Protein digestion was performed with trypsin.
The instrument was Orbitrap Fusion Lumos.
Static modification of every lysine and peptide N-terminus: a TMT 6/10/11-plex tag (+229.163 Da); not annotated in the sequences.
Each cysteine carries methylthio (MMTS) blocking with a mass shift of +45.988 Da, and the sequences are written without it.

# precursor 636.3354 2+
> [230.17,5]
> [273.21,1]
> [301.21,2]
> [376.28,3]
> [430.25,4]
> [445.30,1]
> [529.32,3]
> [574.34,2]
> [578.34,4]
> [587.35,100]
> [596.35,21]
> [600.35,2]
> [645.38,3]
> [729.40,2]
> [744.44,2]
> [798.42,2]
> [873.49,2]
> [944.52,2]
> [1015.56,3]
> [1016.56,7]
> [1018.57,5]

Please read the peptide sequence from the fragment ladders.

The precursor ion at m/z 636.3354 carries charge 2+, so its neutral mass is 1270.656 Da.

b ladder from the N-terminus, baseline proton = 1.007:
b1 301.21: +300.20 = A with the terminal +229.16
b2 430.25: +129.04 = E
b3 529.32: +99.07 = V
b4 600.35: +71.03 = A
b5 729.40: +129.05 = E
Delta mass, final b ion to full peptide (MH+ minus water): 524.25 = residues not identified by this step

Together the steps give AEVAE[gap 524.25], with each open stretch written as its mass.

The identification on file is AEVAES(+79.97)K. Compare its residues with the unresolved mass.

S(+79.97)K(+229.16) accounts for the 524.25 gap (calc. 524.256).
Whole peptide: calculated 1270.658 Da, measured 1270.656.

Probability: 0.99
Identified fragments: cleaved tag 230.17, a1 273.21, b1 301.21, y1 376.28, b2 430.25, y2-H3PO4 445.30, b3 529.32, y3-H3PO4 574.34, p-H3PO4^2+ 587.35, b4 600.35, y4-H3PO4 645.38, b5 729.40, y5-H3PO4 744.44, b6-H3PO4 798.42, y6-H3PO4 873.49